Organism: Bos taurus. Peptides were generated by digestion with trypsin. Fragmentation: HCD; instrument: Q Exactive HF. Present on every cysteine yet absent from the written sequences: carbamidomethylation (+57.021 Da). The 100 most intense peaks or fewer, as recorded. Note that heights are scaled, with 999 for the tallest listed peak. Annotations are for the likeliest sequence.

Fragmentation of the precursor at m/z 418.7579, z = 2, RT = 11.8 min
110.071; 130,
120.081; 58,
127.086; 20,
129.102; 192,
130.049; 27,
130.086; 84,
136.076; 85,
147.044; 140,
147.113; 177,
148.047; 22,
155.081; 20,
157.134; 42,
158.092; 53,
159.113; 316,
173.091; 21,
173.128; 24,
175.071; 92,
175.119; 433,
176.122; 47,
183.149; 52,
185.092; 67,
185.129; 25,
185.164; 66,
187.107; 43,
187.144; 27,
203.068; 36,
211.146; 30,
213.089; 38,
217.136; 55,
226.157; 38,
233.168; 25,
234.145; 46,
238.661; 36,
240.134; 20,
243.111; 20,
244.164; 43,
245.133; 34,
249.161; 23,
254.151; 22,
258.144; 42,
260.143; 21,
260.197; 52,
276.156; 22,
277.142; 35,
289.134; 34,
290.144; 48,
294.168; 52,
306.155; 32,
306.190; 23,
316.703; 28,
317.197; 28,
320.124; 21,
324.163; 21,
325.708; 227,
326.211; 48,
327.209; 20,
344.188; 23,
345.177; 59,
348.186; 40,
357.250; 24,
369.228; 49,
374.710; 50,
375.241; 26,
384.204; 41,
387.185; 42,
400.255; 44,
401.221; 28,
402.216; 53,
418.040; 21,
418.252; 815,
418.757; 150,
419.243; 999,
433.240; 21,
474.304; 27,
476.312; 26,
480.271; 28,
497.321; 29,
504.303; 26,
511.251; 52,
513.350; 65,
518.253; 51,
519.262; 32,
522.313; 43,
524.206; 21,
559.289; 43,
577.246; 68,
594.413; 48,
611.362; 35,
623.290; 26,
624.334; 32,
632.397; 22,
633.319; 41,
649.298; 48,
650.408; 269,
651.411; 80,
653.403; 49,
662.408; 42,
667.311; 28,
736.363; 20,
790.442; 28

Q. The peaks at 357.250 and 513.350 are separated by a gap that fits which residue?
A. For a gap of 156.100, the match is arginine (R), with residue mass 156.101.

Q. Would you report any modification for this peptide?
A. No modification to report.

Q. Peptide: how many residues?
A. 7 amino acid residues.

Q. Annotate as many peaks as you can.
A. y1 +K at 147.11 | y2 +I at 260.20 | y3 +P at 357.25 | y4 +R at 513.35 | y5 +H at 650.41 | y5²⁺ at 325.71 | y6²⁺ +V at 375.24 | b2 +SV at 187.11 | b3 +H at 324.16 | b4 +R at 480.27 | y1-H2O at 129.10 | y1-NH3 at 130.09 | y5-NH3²⁺ at 317.20 | b3-H2O at 306.16 | a2 at 159.11 | precursor²⁺ at 418.76 | HRPI internal at 504.30 | imm. H at 110.07 | y5²⁺+i at 326.21 | y5+i at 651.41

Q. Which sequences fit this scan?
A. SVHRPIK (prob. 99%)

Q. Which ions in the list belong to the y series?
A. y1, y2, y3, y4, y5 and y6.